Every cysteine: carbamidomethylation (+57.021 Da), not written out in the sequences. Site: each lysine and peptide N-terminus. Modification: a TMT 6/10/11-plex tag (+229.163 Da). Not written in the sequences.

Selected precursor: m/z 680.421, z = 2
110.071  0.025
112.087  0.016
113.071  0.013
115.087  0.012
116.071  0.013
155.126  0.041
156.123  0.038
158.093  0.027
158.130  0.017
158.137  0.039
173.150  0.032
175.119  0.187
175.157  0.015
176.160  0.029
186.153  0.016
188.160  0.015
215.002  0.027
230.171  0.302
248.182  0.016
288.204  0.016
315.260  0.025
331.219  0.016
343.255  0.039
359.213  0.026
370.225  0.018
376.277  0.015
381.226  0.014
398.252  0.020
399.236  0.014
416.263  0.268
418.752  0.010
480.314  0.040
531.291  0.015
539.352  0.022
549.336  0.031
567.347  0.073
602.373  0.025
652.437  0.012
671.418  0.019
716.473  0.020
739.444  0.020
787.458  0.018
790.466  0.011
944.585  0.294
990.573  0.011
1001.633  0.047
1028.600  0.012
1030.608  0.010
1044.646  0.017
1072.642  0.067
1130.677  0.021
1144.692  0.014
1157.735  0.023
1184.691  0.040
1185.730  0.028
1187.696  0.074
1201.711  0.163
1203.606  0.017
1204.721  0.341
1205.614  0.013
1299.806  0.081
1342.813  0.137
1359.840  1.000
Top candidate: EKLDQLR
Chance of being right: 0.60
Close rivals: EKLDQIR (prob. 0.35)
The I/L forms fit the peaks equally well.
Observed mass: 1358.827 Da
Explained peaks (top candidate):
112.09	imm. R-NH3
158.09	y1-NH3
175.12	y1
230.17	intact tag
288.20	y2
331.22	a1
359.21	b1
398.25	y3-H2O
399.24	y3-NH3
416.26	y3
531.29	y4
671.42	precursor-H2O^2+
716.47	b2
944.59	b4
1001.63	y6
1044.65	a5
1072.64	b5
1157.74	a6
1185.73	b6
1359.84	precursor

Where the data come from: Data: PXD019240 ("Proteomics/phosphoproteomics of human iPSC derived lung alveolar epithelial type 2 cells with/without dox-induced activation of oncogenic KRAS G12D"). Derived from Homo sapiens. Sample conditions: strain: iPSC line with NKX2-1 GFP and SFTPC tdTomato reporters; material: iPSC-derived alveolar epithelial type 2 cells; genotype: doxycycline-inducible KRAS G12D in AAVS1; extract: whole proteome; tmt mix: doxycycline vs vehicle. Proteins were cut into peptides with trypsin. MS instrument: Q Exactive HF-X. Fragments with a clear isotope pattern were recalculated as singly charged ions.